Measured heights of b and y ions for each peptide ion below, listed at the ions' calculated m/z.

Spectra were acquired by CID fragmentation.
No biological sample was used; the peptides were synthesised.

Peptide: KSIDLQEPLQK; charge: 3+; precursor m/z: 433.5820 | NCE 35
138.089,34 y2++
147.113,1620 y1
165.113,33 b3++
216.134,335 b2
222.626,111 b4++
243.158,4233 y4++
275.171,614 y2
279.168,558 b5++
307.679,241 y5++
329.218,2374 b3
343.198,5825 b6++
371.708,3708 y6++
388.255,1130 y3
407.719,9872 b7++
428.250,640 y7++
444.245,3078 b4
456.245,502 b8++
485.308,9999 y4
512.787,821 b9++
542.306,203 y9++
557.329,6279 b5
576.817,3967 b10++
585.822,1871 y10++
614.351,8764 y5
685.388,1976 b6
742.409,416 y6
814.430,1037 b7
855.493,7 y7
911.483,70 b8
1024.567,88 b9

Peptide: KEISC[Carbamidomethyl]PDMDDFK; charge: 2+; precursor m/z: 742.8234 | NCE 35
258.145,285 b2
294.181,4150 y2
358.176,46 b6++
371.229,1102 b3
409.208,1239 y3
458.261,501 b4
481.210,103 b8++
514.197,530 y8++
524.235,596 y4
557.713,188 y9++
596.236,221 b10++
614.255,282 y10++
618.292,2837 b5
655.276,3527 y5
669.771,157 b11++
678.776,375 y11++
715.344,294 b6
770.303,284 y6
830.371,3198 b7
867.355,6674 y7
961.412,471 b8
1027.386,2191 y8
1076.439,2384 b9
1114.418,5024 y9
1191.466,9999 b10
1227.502,3471 y10
1338.534,1870 b11
1356.545,2663 y11

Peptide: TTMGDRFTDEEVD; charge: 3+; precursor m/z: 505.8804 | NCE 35
203.103,32 b2
233.113,1556 y2
334.143,42 b3
362.156,52 y3
391.165,235 b4
405.184,123 b7++
455.708,1036 b8++
491.198,4980 y4
506.192,39 b5
563.238,484 y9++
577.743,61 b10++
591.749,550 y10++
642.264,5048 b11++
662.293,112 b6
691.798,9999 b12++
707.273,33 y6
707.793,33 y12++
809.361,7 b7
854.341,25 y7
910.409,16 b8
1010.443,9 y8
1125.469,40 y9
1283.521,177 b11

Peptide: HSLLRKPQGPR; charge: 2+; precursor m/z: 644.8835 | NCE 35
225.098,3076 b2
272.172,406 y2
277.656,143 y5++
304.187,68 b5++
329.193,780 y3
338.182,1022 b3
341.703,370 y6++
419.754,323 y7++
451.266,1722 b4
457.252,251 y4
476.296,665 y8++
480.791,343 b8++
532.838,2237 y9++
554.305,8442 y5
557.828,2149 b10++
576.354,3476 y10++
607.367,5449 b5
682.399,9999 y6
735.462,4389 b6
832.515,281 b7
838.501,874 y7
951.585,294 y8
960.574,1289 b8
1017.595,1205 b9
1064.669,170 y9
1114.648,1499 b10

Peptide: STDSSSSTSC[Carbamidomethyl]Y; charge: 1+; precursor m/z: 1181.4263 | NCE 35
342.112,984 y2
391.146,867 b4
429.144,1734 y3
478.178,836 b5
530.192,3449 y4
565.210,2326 b6
617.224,6113 y5
652.242,3430 b7
704.256,8481 y6
753.290,4328 b8
791.288,4379 y7
840.322,4450 b9
878.320,4387 y8
993.347,9999 y9
1000.352,8544 b10
1094.394,435 y10

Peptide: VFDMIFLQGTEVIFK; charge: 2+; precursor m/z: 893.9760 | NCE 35
294.181,1512 y2
362.171,1078 b3
397.226,1350 y7++
407.265,2307 y3
461.256,1495 y8++
493.212,2016 b4
506.334,4062 y4
591.332,2119 y10++
606.296,3591 b5
635.376,8056 y5
713.394,2116 y12++
736.424,3183 y6
753.364,3811 b6
770.908,1171 y13++
793.445,9999 y7
844.442,1691 y14++
866.448,9003 b7
921.504,3452 y8
994.507,2580 b8
1034.588,3515 y9
1051.528,831 b9
1152.576,265 b10
1181.656,5497 y10
1281.618,1035 b11
1294.741,746 y11
1380.687,2479 b12
1425.781,530 y12
1493.771,1592 b13
1540.808,534 y13
1640.839,826 b14

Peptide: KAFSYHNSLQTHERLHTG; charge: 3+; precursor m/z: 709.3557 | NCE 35
200.139,61 b2
214.119,58 y4++
217.624,38 b4++
292.169,74 y5++
299.155,69 b5++
314.146,646 y3
347.208,1003 b3
425.220,1119 y7++
427.230,193 y4
434.240,613 b4
468.222,630 b8++
524.764,765 b9++
539.773,392 y9++
583.331,2187 y5
596.315,1522 y10++
597.303,2157 b5
639.317,2519 b11++
639.831,2519 y11++
696.853,3650 y12++
707.847,55 b12++
712.374,275 y6
734.362,1296 b6
765.382,3752 y13++
772.368,1351 b13++
846.914,2746 y14++
848.405,1189 b7
849.433,2502 y7
850.419,1959 b14++
890.430,5917 y15++
906.961,3488 b15++
935.437,685 b8
950.480,2106 y8
963.964,9999 y16++
975.490,4680 b16++
999.482,8383 y17++
1048.521,1230 b9
1078.539,881 y9
1176.580,625 b10
1191.623,639 y10
1277.627,428 b11
1278.655,484 y11
1392.698,72 y12

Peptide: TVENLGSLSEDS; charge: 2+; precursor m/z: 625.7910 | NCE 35
201.123,776 b2
221.077,873 y2
330.166,1286 b3
350.119,801 y3
437.151,4306 y4
444.209,1556 b4
550.235,6201 y5
557.293,8051 b5
614.314,2033 b6
637.268,1555 y6
694.289,9999 y7
701.346,2251 b7
807.373,2126 y8
814.430,3696 b8
901.463,1117 b9
921.416,1926 y9
1030.505,1687 b10
1050.459,688 y10
1145.532,1019 b11
1149.527,64 y11

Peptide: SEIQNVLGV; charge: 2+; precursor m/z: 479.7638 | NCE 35
175.108,1434 y2
217.082,799 b2
288.192,2446 y3
330.166,449 b3
387.260,1633 y4
458.225,9999 b4
501.303,2035 y5
572.267,756 b5
629.362,502 y6
671.336,2817 b6
742.446,351 y7
784.420,2798 b7
841.441,3222 b8

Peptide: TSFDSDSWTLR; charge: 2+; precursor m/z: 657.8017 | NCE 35
189.087,422 b2
288.203,1228 y2
331.685,60 y5++
336.155,361 b3
389.198,3484 y6++
389.251,3484 y3
432.714,28 y7++
451.182,2252 b4
490.228,191 y8++
538.214,810 b5
563.762,9999 y9++
575.330,2639 y4
607.278,959 y10++
662.362,703 y5
740.273,729 b7
777.389,3134 y6
864.421,6244 y7
926.353,901 b8
979.448,6616 y8
1027.400,494 b9
1126.516,5361 y9
1140.484,478 b10
1213.548,404 y10

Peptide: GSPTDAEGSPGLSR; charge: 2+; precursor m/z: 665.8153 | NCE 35
242.114,30 b3
262.151,742 y2
337.185,10 y7++
343.161,292 b4
375.235,172 y3
432.257,291 y4
437.225,82 y9++
458.188,762 b5
529.225,9999 b6
529.309,9999 y5
545.262,105 y11++
616.341,2395 y6
637.305,355 y13++
658.268,1089 b7
673.363,7529 y7
715.289,743 b8
802.321,7651 b9
802.405,7651 y8
873.442,3415 y9
899.374,104 b10
956.396,116 b11
988.469,1708 y10
1069.480,788 b12
1089.517,491 y11
1156.512,237 b13
1186.570,228 y12

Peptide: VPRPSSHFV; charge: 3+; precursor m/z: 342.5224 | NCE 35
118.086,49 y1
177.118,5 b3++
197.128,27 b2
245.126,5 y4++
265.155,197 y2
269.161,19 b5++
312.677,1 b6++
337.169,24 y6++
353.230,7 b3
381.206,314 b7++
402.214,5 y3
415.219,413 y7++
454.741,435 b8++
463.746,9999 y8++
489.246,10 y4
537.314,6 b5
576.278,7 y5
624.346,6 b6
673.330,28 y6
761.405,4 b7